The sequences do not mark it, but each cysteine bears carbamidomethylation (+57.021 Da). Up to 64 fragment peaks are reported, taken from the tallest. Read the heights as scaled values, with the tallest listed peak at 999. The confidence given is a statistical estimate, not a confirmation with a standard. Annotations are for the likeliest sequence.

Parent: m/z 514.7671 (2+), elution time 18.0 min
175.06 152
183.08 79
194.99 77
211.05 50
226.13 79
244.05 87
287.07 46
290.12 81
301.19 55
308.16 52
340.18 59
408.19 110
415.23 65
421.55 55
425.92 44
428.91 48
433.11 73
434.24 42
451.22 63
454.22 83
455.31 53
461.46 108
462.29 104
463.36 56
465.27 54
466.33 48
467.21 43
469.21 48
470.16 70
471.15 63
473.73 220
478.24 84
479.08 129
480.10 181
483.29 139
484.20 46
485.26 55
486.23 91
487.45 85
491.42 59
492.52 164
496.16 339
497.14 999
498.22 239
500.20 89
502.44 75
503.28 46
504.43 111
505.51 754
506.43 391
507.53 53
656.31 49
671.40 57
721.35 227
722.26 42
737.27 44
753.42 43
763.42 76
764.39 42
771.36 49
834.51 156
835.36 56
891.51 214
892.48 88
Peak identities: 175.06: y1; 194.99: b2; 290.12: b3-H2O; 308.16: b3; 483.29: y4-H2O; 505.51: prec-H2O²⁺; 656.31: b6; 721.35: y6; 722.26: y6 isotope; 753.42: b7; 834.51: y7; 835.36: y7 isotope; 891.51: y8; 892.48: y8 isotope
Peptide call: HGIGYQPTR (0.99)
Mods: none
Elemental formula: C45H69N15O13
Matched intensity: 28%
Bond coverage: 6 of 8
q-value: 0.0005
Neutral mass: 1027.520 Da
Order taken from the database: G4-Q6

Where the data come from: Cleavage enzyme: trypsin. Fragmentation: CID. Expect fragment mass errors of up to 0.5 m/z.